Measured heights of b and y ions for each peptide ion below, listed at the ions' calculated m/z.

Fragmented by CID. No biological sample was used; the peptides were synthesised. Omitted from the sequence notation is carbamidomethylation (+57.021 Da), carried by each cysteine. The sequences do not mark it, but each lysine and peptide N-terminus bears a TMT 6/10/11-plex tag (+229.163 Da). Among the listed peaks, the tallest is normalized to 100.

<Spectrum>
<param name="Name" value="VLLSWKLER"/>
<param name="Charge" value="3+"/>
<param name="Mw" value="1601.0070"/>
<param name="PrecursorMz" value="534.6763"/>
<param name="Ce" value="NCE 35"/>
<m_z>175.119 329.239 387.755 417.246 442.323 480.795 524.311 555.407 580.853 593.392 637.395 642.439 649.934 714.455 1047.615 1273.783</m_z>
<i>12 5 2 2 7 3 3 6 5 38 18 5 14 100 1 1</i>
<assignment>"y1" "b1" "y4^2" "y3" "b2" "y5^2" "y6^2" "b3" "y7^2" "b6^2" "y8^2" "b4" "b7^2" "b8^2" "y6" "y8"</assignment>
</Spectrum>

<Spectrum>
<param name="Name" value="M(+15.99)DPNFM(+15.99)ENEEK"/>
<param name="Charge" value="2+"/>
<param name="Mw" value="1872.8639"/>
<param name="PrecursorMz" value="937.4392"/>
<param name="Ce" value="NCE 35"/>
<m_z>376.276 492.233 748.404 1382.646</m_z>
<i>10 60 10 100</i>
<assignment>"y1" "b2" "y4" "y9"</assignment>
</Spectrum>

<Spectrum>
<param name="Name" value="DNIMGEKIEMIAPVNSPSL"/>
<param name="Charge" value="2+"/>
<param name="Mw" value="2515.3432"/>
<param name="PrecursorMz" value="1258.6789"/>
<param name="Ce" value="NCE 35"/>
<m_z>403.219 459.240 517.262 572.324 703.365 713.383 744.910 760.386 784.420 810.430 866.973 889.429 902.491 951.017 1000.552 1028.544 1057.573 1086.584 1101.089 1149.615 1193.132 1246.687 1359.771 1488.813 1619.854 1627.929 1732.938 1803.975 1813.993 1945.034 2000.096</m_z>
<i>1 2 1 4 5 23 25 2 13 36 52 8 100 7 16 2 23 5 56 1 3 2 12 17 19 4 43 68 3 1 3</i>
<assignment>"y4" "b2" "y5" "b3" "b4" "y7" "b9^2" "b5" "y8" "b10^2" "b11^2" "b6" "b12^2" "b13^2" "b14^2" "y10" "b15^2" "y18^2" "b16^2" "b17^2" "b18^2" "b7" "b8" "b9" "b10" "y13" "b11" "b12" "y15" "y16" "b14"</assignment>
</Spectrum>

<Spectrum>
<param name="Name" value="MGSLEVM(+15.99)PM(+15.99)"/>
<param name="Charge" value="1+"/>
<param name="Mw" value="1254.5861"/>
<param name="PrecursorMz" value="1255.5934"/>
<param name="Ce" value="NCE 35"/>
<m_z>505.264 618.348 747.391 846.459 895.390 993.495 1090.547</m_z>
<i>3 7 35 58 1 100 12</i>
<assignment>"b3" "b4" "b5" "b6" "y8" "b7" "b8"</assignment>
</Spectrum>

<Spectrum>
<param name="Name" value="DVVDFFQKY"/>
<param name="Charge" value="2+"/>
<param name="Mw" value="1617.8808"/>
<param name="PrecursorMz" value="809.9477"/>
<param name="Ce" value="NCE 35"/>
<m_z>345.197 444.266 539.339 543.334 658.361 667.398 719.411 814.466 952.498 961.534 1076.561 1080.556 1175.630 1274.698</m_z>
<i>28 23 16 18 100 13 65 6 10 75 26 10 18 11</i>
<assignment>"b1" "b2" "y2" "b3" "b4" "y3" "b8^2" "y4" "b6" "y5" "y6" "b7" "y7" "y8"</assignment>
</Spectrum>

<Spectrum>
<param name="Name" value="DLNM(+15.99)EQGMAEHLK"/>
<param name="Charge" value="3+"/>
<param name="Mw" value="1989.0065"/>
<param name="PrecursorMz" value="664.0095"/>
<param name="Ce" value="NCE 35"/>
<m_z>313.713 345.197 376.276 413.753 489.360 507.784 572.324 626.419 636.334 719.360 751.334 755.461 807.876 823.416 826.498 848.402 976.461 1033.482 1364.602</m_z>
<i>33 22 100 11 100 22 22 78 78 44 78 33 44 11 44 22 11 22 11</i>
<assignment>"y3^2" "b1" "y1" "y5^2" "y2" "y7^2" "b3" "y3" "y9^2" "b4" "b11^2" "y4" "b12^2" "y12^2" "y5" "b5" "b6" "b7" "b10"</assignment>
</Spectrum>

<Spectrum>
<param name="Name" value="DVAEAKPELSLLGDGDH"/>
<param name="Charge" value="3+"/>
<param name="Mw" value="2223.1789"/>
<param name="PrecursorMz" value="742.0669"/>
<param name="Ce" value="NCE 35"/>
<m_z>271.104 328.125 345.197 443.152 444.266 500.174 515.303 536.824 585.350 613.258 644.345 706.414 715.382 755.409 790.928 806.472 813.374 855.449 863.014 891.524 926.458 940.502 949.038 977.549 1035.062 1072.640 1152.553</m_z>
<i>1 12 5 4 4 13 3 32 1 7 10 13 6 1 9 20 4 2 23 9 4 4 38 6 100 5 9</i>
<assignment>"y2" "y3" "b1" "y4" "b2" "y5" "b3" "b6^2" "b7^2" "y6" "b4" "b9^2" "b5" "y12^2" "y13^2" "b11^2" "y8" "y14^2" "b12^2" "b13^2" "y9" "y16^2" "b14^2" "b15^2" "b16^2" "b6" "y11"</assignment>
</Spectrum>

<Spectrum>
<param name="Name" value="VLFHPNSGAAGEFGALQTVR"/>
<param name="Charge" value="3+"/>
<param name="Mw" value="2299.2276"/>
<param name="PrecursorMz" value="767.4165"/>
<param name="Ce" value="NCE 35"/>
<m_z>329.239 363.729 375.235 412.255 442.323 446.256 469.276 503.294 510.777 512.792 539.288 541.303 574.807 576.822 589.391 610.325 612.340 616.378 638.836 640.851 682.352 687.415 705.372 726.450 739.373 744.436 778.907 787.900 807.417 823.503 842.936 856.429 891.505 899.478 929.963 937.546 963.507 986.505 1014.031 1020.547 1063.565 1077.569 1148.606 1219.643 1276.664 1363.696 1477.739</m_z>
<i>5 4 6 4 5 3 16 23 3 8 1 17 3 64 26 6 48 13 5 19 14 21 69 100 38 44 29 73 18 4 17 4 39 25 6 3 13 10 6 13 21 44 25 5 10 9 3</i>
<assignment>"b1" "b4^2" "y3" "b5^2" "b2" "y8^2" "b6^2" "y4" "y9^2" "b7^2" "y10^2" "b8^2" "y11^2" "b9^2" "b3" "y12^2" "b10^2" "y5" "y13^2" "b11^2" "y14^2" "y6" "b12^2" "b4" "y15^2" "y7" "b13^2" "y16^2" "b14^2" "b5" "b15^2" "y17^2" "y8" "b16^2" "y18^2" "b6" "b17^2" "y19^2" "b18^2" "y9" "b19^2" "y10" "y11" "y12" "y13" "y14" "y15"</assignment>
</Spectrum>

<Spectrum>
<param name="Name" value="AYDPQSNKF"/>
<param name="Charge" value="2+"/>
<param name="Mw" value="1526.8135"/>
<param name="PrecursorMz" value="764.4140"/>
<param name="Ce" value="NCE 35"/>
<m_z>301.207 464.271 523.344 579.298 637.387 676.350 681.875 724.419 804.409 949.530 1005.484 1064.557 1227.621</m_z>
<i>5 5 3 97 3 1 9 7 1 100 1 5 4</i>
<assignment>"b1" "b2" "y2" "b3" "y3" "b4" "b8^2" "y4" "b5" "y6" "b7" "y7" "y8"</assignment>
</Spectrum>

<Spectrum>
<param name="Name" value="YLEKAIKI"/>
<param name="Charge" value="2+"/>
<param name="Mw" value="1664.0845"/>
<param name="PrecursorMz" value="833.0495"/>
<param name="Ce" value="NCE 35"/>
<m_z>393.234 489.360 496.813 506.318 515.873 532.331 580.394 588.873 602.444 635.360 636.936 673.481 767.502 992.618 1030.739 1063.655 1159.781 1176.739 1272.865</m_z>
<i>14 30 2 9 17 6 6 10 13 18 12 21 100 17 15 19 15 29 17</i>
<assignment>"b1" "y2" "b4^2" "b2" "y5^2" "b5^2" "y6^2" "b6^2" "y3" "b3" "y7^2" "y4" "b7^2" "b4" "y5" "b5" "y6" "b6" "y7"</assignment>
</Spectrum>

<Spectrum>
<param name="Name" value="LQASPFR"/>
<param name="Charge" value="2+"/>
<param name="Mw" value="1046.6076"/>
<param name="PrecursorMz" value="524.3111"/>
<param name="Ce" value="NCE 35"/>
<m_z>175.119 322.187 343.254 419.240 471.313 506.272 542.350 577.309 629.382 705.368 726.435 873.503</m_z>
<i>24 2 32 11 35 20 26 23 100 40 2 53</i>
<assignment>"y1" "y2" "b1" "y3" "b2" "y4" "b3" "y5" "b4" "y6" "b5" "b6"</assignment>
</Spectrum>

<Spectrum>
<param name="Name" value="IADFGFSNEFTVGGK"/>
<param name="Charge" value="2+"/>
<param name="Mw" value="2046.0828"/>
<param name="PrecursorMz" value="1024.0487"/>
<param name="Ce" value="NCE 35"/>
<m_z>343.254 376.276 414.291 433.297 490.319 529.318 589.387 676.387 690.435 733.408 837.503 852.925 880.477 966.546 967.509 1080.589 1081.552 1167.621 1210.594 1314.689 1357.663 1371.711 1458.710 1518.779 1557.779 1614.800 1633.806 1671.822 1704.843</m_z>
<i>14 7 13 8 46 100 18 16 22 18 29 14 22 12 14 14 16 30 23 11 14 30 12 64 13 5 10 4 18</i>
<assignment>"b1" "y1" "b2" "y2" "y3" "b3" "y4" "b4" "y5" "b5" "y6" "y14^2" "b6" "y7" "b7" "y8" "b8" "y9" "b9" "y10" "b10" "y11" "b11" "y12" "b12" "b13" "y13" "b14" "y14"</assignment>
</Spectrum>

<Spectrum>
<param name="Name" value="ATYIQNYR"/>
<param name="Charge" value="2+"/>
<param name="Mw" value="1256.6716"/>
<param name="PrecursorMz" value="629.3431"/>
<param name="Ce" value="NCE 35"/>
<m_z>290.646 301.207 338.182 402.255 452.225 479.243 565.318 580.284 678.402 693.368 806.461 856.431 920.504 957.479 1083.567</m_z>
<i>6 37 15 29 16 3 91 32 100 26 84 39 66 83 39</i>
<assignment>"y4^2" "b1" "y2" "b2" "y3" "y7^2" "b3" "y4" "b4" "y5" "b5" "y6" "b6" "y7" "b7"</assignment>
</Spectrum>

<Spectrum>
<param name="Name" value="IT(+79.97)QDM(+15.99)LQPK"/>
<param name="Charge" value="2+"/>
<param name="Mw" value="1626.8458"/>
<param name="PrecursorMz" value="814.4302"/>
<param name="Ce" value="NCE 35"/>
<m_z>343.254 357.739 376.276 473.328 524.268 601.387 643.307 652.327 714.471 767.354 861.507 914.389 976.534 1027.473 1104.592 1155.532 1252.585 1285.606</m_z>
<i>49 1 61 100 11 13 3 8 16 51 32 6 14 10 44 49 5 3</i>
<assignment>"b1" "y4^2" "y1" "y2" "b2" "y3" "y8^2" "b3" "y4" "b4" "y5" "b5" "y6" "b6" "y7" "b7" "b8" "y8"</assignment>
</Spectrum>